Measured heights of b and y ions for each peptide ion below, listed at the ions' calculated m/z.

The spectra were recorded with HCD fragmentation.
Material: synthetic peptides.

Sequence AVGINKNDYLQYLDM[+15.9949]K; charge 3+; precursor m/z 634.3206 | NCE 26
865.925 ... 999 y14^2
685.323 ... 527 y5
813.381 ... 387 y6
975.489 ... 377 b9
171.113 ... 278 b2
294.148 ... 238 y2
780.872 ... 224 y12^2
522.259 ... 208 y4
812.426 ... 208 b8
926.465 ... 195 y7
409.175 ... 186 y3
1088.573 ... 92 b10
837.414 ... 91 y13^2
228.134 ... 87 b3
608.820 ... 82 b11^2
1089.529 ... 79 y8
488.248 ... 62 b9^2
690.351 ... 30 b12^2
407.194 ... 29 y6^2
1216.632 ... 27 b11
1318.598 ... 26 y10
147.113 ... 25 y1
544.790 ... 25 b10^2
341.218 ... 23 b4
463.736 ... 23 y7^2
343.165 ... 20 y5^2

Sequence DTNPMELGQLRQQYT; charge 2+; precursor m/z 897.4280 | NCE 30
993.511 ... 999 y8
1106.595 ... 648 y9
1235.638 ... 450 y10
695.347 ... 355 y5
1463.731 ... 348 y12
808.431 ... 242 y6
732.369 ... 193 y12^2
936.490 ... 174 y7
428.178 ... 171 b4
1366.678 ... 158 y11
331.125 ... 143 b3
283.129 ... 101 y2
217.082 ... 99 b2
1255.610 ... 97 b11
688.261 ... 96 b6
801.345 ... 64 b7
559.218 ... 50 b5
1383.669 ... 41 b12
1511.727 ... 41 b13
120.066 ... 22 y1
858.366 ... 20 b8
986.425 ... 18 b9
1577.774 ... 16 y13
683.843 ... 9 y11^2

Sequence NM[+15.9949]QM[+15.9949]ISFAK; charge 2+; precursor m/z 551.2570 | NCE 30
452.250 ... 999 y4
840.428 ... 922 y7
262.086 ... 740 b2
712.370 ... 738 y6
565.334 ... 652 y5
218.150 ... 487 y2
147.113 ... 468 y1
365.218 ... 422 y3
494.236 ... 373 y8^2
537.180 ... 187 b4
390.144 ... 172 b3
420.718 ... 73 y7^2
650.264 ... 39 b5
987.464 ... 26 y8

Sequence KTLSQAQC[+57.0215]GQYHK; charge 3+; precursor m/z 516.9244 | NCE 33
792.346 ... 999 y6
632.315 ... 812 y5
629.362 ... 427 b6
660.312 ... 425 y11^2
558.325 ... 364 b5
991.441 ... 359 y8
284.172 ... 321 y2
603.770 ... 320 y10^2
710.836 ... 276 y12^2
147.113 ... 275 y1
396.677 ... 242 y6^2
447.235 ... 216 y3
920.404 ... 191 y7
315.184 ... 173 b6^2
343.234 ... 158 b3
757.420 ... 153 b7
575.294 ... 111 y4
496.224 ... 107 y8^2

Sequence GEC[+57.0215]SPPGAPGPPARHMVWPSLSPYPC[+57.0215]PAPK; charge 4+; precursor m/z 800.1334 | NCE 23
929.455 ... 999 y8
669.339 ... 961 y6
922.133 ... 827 y26^3
799.905 ... 758 y14^2
465.231 ... 658 y8^2
347.102 ... 414 b3
508.747 ... 374 y9^2
1135.036 ... 302 b22^2
1016.487 ... 295 y9
942.935 ... 281 b18^2
434.134 ... 276 b4
657.332 ... 239 y12^2
782.394 ... 232 y21^3
187.071 ... 221 b2
1091.520 ... 205 b21^2
335.173 ... 187 y6^2
849.896 ... 177 b17^2
750.371 ... 162 y13^2
789.377 ... 154 b23^3
244.166 ... 152 y2
951.144 ... 149 y27^3
832.402 ... 109 y7
1313.656 ... 109 y12
889.782 ... 103 y25^3
763.387 ... 98 y20^3
1129.571 ... 92 y10
416.705 ... 91 y7^2
757.026 ... 76 b22^3
147.113 ... 68 y1
661.310 ... 54 b19^3
412.255 ... 52 y4
531.187 ... 50 b5
728.016 ... 47 b21^3

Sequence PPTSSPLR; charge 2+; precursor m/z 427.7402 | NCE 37
757.420 ... 999 y7
660.367 ... 891 y6
559.320 ... 602 y5
175.119 ... 200 y1
379.214 ... 151 y7^2
385.256 ... 127 y3
472.288 ... 120 y4
470.225 ... 45 b5
195.113 ... 41 b2
296.160 ... 15 b3
288.203 ... 10 y2
680.361 ... 5 b7
383.193 ... 4 b4
280.164 ... 3 y5^2
236.648 ... 3 y4^2

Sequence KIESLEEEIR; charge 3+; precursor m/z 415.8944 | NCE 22
546.288 ... 999 y4
571.345 ... 631 b5
458.261 ... 486 b4
417.246 ... 477 y3
175.119 ... 373 y1
675.331 ... 363 y5
288.203 ... 315 y2
700.388 ... 203 b6
371.229 ... 71 b3
829.430 ... 44 b7
286.176 ... 38 b5^2
242.186 ... 35 b2
350.697 ... 28 b6^2
338.169 ... 23 y5^2

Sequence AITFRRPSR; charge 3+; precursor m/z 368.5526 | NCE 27
460.265 ... 999 y7^2
359.204 ... 458 y3
373.227 ... 389 b6^2
185.128 ... 311 b2
175.119 ... 226 y1
516.807 ... 170 y8^2
258.156 ... 117 y4^2
465.269 ... 82 b8^2
409.741 ... 71 y6^2
286.176 ... 38 b3
336.207 ... 34 y5^2
515.305 ... 18 y4
262.151 ... 18 y2
589.346 ... 18 b5
433.245 ... 17 b4

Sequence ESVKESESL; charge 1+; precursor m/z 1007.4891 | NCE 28
573.288 ... 999 b5
692.346 ... 926 y6
789.362 ... 820 b7
660.320 ... 653 b6
876.395 ... 461 b8

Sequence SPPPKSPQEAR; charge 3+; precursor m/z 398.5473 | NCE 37
687.342 ... 999 y6
600.310 ... 711 y5
912.490 ... 588 y8
815.437 ... 446 y7
246.156 ... 367 y2
175.119 ... 317 y1
185.092 ... 279 b2
505.275 ... 261 y9^2
456.749 ... 232 y8^2
503.257 ... 205 y4
375.199 ... 81 y3

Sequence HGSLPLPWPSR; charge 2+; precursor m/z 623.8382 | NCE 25
852.473 ... 999 y7
395.204 ... 668 b4
195.088 ... 376 b2
1109.610 ... 318 y10
1052.589 ... 309 y9
642.336 ... 267 y5
605.341 ... 187 b6
282.120 ... 179 b3
965.557 ... 144 y8
888.473 ... 94 b8
359.204 ... 87 y3
175.119 ... 44 y1
755.420 ... 35 y6
426.740 ... 32 y7^2
555.309 ... 13 y10^2
1072.557 ... 13 b10
545.283 ... 13 y4
492.257 ... 12 b5

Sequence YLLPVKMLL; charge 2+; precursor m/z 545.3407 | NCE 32
277.155 ... 999 b2
700.443 ... 508 y6
350.725 ... 220 y6^2
504.321 ... 197 y4
813.527 ... 106 y7
132.102 ... 103 y1
845.495 ... 96 b7

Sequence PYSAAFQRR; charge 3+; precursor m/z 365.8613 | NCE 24
499.762 ... 999 y8^2
418.230 ... 664 y7^2
374.714 ... 37 y6^2
175.119 ... 30 y1
261.123 ... 27 b2
339.196 ... 13 y5^2
348.155 ... 6 b3
490.230 ... 5 b5
606.347 ... 5 y4
677.384 ... 5 y5
459.279 ... 5 y3
303.677 ... 4 y4^2
748.421 ... 3 y6
835.453 ... 3 y7
461.233 ... 2 b8^2
331.220 ... 2 y2
230.143 ... 1 y3^2

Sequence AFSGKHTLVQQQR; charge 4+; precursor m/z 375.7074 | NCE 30
303.178 ... 999 y2
431.236 ... 780 y3
175.119 ... 653 y1
219.113 ... 504 b2
559.295 ... 298 y4
365.188 ... 261 b7^2
729.368 ... 205 b7
842.452 ... 139 b8
658.363 ... 127 y5
471.264 ... 122 b9^2
535.293 ... 37 b10^2
357.198 ... 32 b10^3
306.145 ... 32 b3
628.320 ... 31 b6
941.520 ... 29 b9
491.261 ... 26 b5
314.664 ... 19 b6^2
152.092 ... 14 y2^2